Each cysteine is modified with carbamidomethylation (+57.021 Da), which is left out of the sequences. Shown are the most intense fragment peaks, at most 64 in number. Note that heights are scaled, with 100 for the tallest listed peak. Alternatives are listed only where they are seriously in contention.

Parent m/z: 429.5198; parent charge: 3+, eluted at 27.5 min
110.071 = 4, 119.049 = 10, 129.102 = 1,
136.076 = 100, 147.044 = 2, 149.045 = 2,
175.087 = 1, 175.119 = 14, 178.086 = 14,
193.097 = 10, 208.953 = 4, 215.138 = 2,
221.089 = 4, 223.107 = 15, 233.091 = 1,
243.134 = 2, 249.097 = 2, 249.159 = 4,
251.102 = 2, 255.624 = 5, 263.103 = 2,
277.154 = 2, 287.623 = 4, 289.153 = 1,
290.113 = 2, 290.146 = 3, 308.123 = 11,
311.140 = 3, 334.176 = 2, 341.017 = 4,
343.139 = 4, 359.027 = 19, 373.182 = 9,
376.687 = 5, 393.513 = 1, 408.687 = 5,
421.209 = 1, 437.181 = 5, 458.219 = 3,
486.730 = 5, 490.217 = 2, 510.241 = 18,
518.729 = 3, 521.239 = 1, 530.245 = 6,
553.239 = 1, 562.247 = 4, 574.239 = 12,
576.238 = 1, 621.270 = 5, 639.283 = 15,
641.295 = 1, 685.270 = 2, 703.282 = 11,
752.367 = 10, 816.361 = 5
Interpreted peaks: 175.119 = y1, 290.146 = y2, 437.181 = y3, 574.239 = y4, 287.623 = y4++, 703.282 = y5, 816.361 = y6, 408.687 = y6++, 490.217 = y7++, 518.729 = y8++, 562.247 = y9++, 251.102 = b2, 308.123 = b3, 373.182 = y3-CH4SO, 510.241 = y4-CH4SO, 255.624 = y4-CH4SO++, 639.283 = y5-CH4SO, 685.270 = y5-H2O, 343.139 = y5-H2O++, 752.367 = y6-CH4SO, 376.687 = y6-CH4SO++, 458.219 = y7-CH4SO++, 486.730 = y8-CH4SO++, 530.245 = y9-CH4SO++, 553.239 = y9-H2O++, 233.091 = b2-H2O, 290.113 = b3-H2O, 223.107 = a2, 215.138 = LE-CO internal, 243.134 = LE internal, 249.159 = YL-CO internal, 277.154 = YL internal, 334.176 = GYL internal, 421.209 = SGYL internal, 110.071 = H immonium, 136.076 = Y immonium
Peptide candidates: {"YSGYLEHM[Oxidation]DR": "99%"}
Modified residues: oxidation on M8
Calculated mass: 1285.5397 Da
Precursor mass error: -1.7 ppm
Backbone bonds with an ion: 9 of 9
Organism: Homo sapiens
Residues whose order the peaks leave open: none

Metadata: Source species: Homo sapiens. Digestion of the proteins employed trypsin. For these spectra the fragmentation method was HCD.